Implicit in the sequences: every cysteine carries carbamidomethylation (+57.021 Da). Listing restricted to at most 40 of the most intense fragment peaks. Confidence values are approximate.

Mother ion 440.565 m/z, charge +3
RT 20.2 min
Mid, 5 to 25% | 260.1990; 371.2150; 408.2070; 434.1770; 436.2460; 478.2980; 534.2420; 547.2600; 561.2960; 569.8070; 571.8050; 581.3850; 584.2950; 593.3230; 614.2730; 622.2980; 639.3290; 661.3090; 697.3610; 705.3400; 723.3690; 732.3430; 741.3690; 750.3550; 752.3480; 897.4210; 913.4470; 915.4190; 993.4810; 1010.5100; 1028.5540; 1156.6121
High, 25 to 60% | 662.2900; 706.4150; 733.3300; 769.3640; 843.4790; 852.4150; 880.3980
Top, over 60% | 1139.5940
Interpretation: YQGQHLDAFLK
Match confidence: 99%
Modifications: none
Explained intensity: 38%
Bond coverage: 7 of 10
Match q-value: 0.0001
Observed mass: 1318.673 Da
Stretches of unproven order: G3-Q4, A8-F9, L10-K11
What each peak is: 1139.59 is y10-NH3, 843.48 is y7, 706.42 is y6, 478.30 is y4, 593.32 is y5, 614.27 is b5, 569.81 is y10-H2O++, 1156.61 is y10, 1028.55 is y9, 260.20 is y2

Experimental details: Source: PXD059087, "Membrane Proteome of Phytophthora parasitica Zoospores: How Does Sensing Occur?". Sample: Phytophthora nicotianae. Sample details: material: zoospore flagella membrane fraction; time: zoospore stage; medium: V8 liquid medium, then 2% water agar for 7 days, zoospores released in water; extract: membrane-enriched (Mem-PER), SDS-PAGE gel band in-gel tryptic digest. Digestion protease: trypsin. Tandem mass spectra were obtained on timsTOF Pro.